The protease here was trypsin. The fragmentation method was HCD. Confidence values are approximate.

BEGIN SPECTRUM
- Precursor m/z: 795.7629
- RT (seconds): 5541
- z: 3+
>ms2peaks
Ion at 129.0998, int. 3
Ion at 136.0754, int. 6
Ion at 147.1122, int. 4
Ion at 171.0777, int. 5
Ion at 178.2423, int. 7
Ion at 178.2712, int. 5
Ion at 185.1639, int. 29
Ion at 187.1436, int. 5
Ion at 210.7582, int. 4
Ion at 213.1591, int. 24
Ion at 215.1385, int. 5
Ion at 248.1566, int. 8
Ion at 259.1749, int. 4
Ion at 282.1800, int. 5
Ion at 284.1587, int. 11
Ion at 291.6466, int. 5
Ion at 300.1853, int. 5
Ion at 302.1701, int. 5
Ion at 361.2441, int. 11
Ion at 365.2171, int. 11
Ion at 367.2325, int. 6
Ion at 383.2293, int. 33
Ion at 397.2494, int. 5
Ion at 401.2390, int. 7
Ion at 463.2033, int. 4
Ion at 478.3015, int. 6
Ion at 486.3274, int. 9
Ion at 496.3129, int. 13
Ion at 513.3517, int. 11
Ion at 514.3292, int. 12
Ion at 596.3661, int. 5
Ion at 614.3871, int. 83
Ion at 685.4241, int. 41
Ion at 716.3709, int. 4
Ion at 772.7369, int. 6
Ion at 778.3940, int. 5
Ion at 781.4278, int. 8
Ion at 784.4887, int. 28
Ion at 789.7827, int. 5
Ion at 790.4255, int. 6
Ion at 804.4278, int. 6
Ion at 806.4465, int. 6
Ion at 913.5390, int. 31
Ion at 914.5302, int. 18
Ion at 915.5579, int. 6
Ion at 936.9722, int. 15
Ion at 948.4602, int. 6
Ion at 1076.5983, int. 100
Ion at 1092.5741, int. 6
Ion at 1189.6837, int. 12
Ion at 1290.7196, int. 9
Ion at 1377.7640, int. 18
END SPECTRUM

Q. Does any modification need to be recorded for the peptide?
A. None.

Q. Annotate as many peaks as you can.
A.
  147.1122 y1 +K
  248.1566 y2 +T
  361.2441 y3 +L
  259.1749 y5²⁺ +GV
  614.3871 y6 +P
  685.4241 y7 +A
  784.4887 y8 +V
  913.5390 y9 +E
  1076.5983 y10 +Y
  1189.6837 y11 +I
  1290.7196 y12 +T
  1377.7640 y13 +S
  596.3661 y6-H2O
  185.1639 internal-LV-CO
  187.1436 internal-TI-CO
  213.1591 internal-LV
  215.1385 internal-TI
  284.1587 internal-STI-H2O
  302.1701 internal-STI
  367.2325 internal-PGVL
  401.2390 internal-LVST
  136.0754 Y immonium

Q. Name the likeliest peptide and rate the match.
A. DYELFKLVSTIYEVAPGVLTK (0.90)

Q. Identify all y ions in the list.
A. y1, y2, y3, y5, y6, y7, y8, y9, y10, y11, y12 and y13.

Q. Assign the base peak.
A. Peak at m/z 1076.5983, assigned y10: the last 10 residues (YEVAPGVLTK), charge 1+.

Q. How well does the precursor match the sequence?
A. Calculated m/z: 795.7699; error: -8.8 ppm.